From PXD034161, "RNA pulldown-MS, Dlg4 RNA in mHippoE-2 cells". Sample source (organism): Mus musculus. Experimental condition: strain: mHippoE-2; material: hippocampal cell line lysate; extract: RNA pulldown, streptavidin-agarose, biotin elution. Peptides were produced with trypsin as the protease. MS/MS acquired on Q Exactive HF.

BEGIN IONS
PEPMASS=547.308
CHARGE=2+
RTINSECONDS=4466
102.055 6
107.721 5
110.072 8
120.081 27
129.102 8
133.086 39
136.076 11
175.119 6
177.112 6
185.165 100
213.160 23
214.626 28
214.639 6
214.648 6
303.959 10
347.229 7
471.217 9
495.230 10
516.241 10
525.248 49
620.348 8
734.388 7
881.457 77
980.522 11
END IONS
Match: IVFNLC[Carbamidomethyl]SLK
Confidence: almost certain, 99%
Mods: carbamidomethylation on C6 | Molecular formula: C50H84N12O13S | Explained intensity: 56% | Backbone bonds with an ion: 5 of 8 | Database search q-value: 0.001 | Protein match: Gem-associated protein 5 (Gemin5, Q8BX17) | Protein's organism: Mus musculus | Order not shown by the fragments: L5-C6, S7-K9
Labelled peaks: 347.229 [y_3] | 620.348 [y_5] | 734.388 [y_6] | 881.457 [y_7] | 980.522 [y_8] | 213.160 [b_2] | 129.102 [y_1-H2O] | 185.165 [a_2] | 120.081 [Imm-F]